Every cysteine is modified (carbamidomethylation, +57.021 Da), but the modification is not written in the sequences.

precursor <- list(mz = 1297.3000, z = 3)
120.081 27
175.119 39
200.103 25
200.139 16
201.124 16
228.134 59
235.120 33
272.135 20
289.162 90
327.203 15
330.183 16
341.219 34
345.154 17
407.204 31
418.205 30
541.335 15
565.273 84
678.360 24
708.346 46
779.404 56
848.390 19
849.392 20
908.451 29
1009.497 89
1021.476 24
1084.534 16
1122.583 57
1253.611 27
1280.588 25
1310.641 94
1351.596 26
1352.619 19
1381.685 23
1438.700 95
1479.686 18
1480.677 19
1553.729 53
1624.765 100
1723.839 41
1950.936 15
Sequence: TAPHPGFPTDMQAQFSLLNLVADGAGMITETIFENR
Match probability: 99%
Modified residues: none | Formula: C172H265N45O54S2 | Theoretical neutral mass: 3888.8815 Da | Bonds covered: 19 of 35 | Source protein: UDP-N-acetylglucosamine 1-carboxyvinyltransferase (murA, B4EXL1) | Stretches of unproven order: T1-H4, P5-F7, P8-D10, M11-L20
Matched peaks: Imm-F 120.081 | y(1) 175.119 | int(QA) 200.103 | int(LN-CO) 200.139 | int(SL) 201.124 | int(LN) 228.134 | int(PH) 235.120 | y(2)-NH3 272.135 | y(2) 289.162 | int(NLV) 327.203 | int(LLN) 341.219 | b(4) 407.204 | y(3) 418.205 | y(4) 565.273 | y(5) 678.360 | b(7) 708.346 | y(6) 779.404 | b(16)-H2O^2 848.390 | y(7) 908.451 | y(8) 1009.497 | b(10) 1021.476 | y(9) 1122.583 | y(10) 1253.611 | y(11) 1310.641 | y(12) 1381.685 | y(13) 1438.700 | y(14) 1553.729 | y(15) 1624.765 | y(16) 1723.839

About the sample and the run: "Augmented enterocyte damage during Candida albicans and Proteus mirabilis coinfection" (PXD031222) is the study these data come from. The study covers Candida albicans and Proteus mirabilis HI4320. The study asks why coinfection of enterocytes with Candida albicans and Proteus mirabilis causes more host cell damage than either microbe alone. For proteomics, P. mirabilis was grown in plain cell culture medium (KBM) or in Candida-conditioned KBM (CCM) for 5 h. Bacterial pellets (proteome) and supernatants (secretome) were analysed to compare hemolysin HpmA abundance. Recorded for this sample: strain: HI4320; medium: KBM cell culture medium; treatment: none (unconditioned medium); time: 5 h. The peptides come from proteins digested with trypsin. Mass spectrometer used: Q Exactive HF.